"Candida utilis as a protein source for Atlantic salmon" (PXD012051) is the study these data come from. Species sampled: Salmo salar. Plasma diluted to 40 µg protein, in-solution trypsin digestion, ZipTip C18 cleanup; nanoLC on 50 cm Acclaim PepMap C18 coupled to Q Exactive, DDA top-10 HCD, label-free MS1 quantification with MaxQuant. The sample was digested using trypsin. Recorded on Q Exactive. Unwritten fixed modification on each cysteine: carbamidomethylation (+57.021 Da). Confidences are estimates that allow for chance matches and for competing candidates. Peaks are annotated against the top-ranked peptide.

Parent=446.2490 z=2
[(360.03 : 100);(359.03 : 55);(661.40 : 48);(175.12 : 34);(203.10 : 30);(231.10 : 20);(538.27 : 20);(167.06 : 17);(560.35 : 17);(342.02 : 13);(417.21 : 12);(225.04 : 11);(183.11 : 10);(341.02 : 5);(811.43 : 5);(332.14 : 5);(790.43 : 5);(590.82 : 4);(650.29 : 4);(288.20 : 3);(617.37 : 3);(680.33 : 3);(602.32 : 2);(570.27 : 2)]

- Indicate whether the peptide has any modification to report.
  The answer is no.

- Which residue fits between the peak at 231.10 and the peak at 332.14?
  Between the peaks lies a gap of 101.04, matching threonine (T), for which the residue mass is 101.05.

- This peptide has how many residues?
  8 residues.

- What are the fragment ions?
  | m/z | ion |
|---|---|
| 175.12 | y(1) |
| 560.35 | y(5) |
| 661.40 | y(6) |
| 790.43 | y(7) |
| 231.10 | b(2) |
| 332.14 | b(3) |
| 203.10 | a(2) |

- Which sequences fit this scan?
  TETISGKR
Match probability: 98%

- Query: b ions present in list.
  b2 and b3.

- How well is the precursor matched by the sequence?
  Theoretical m/z = 446.2483, thus error = +1.5 ppm.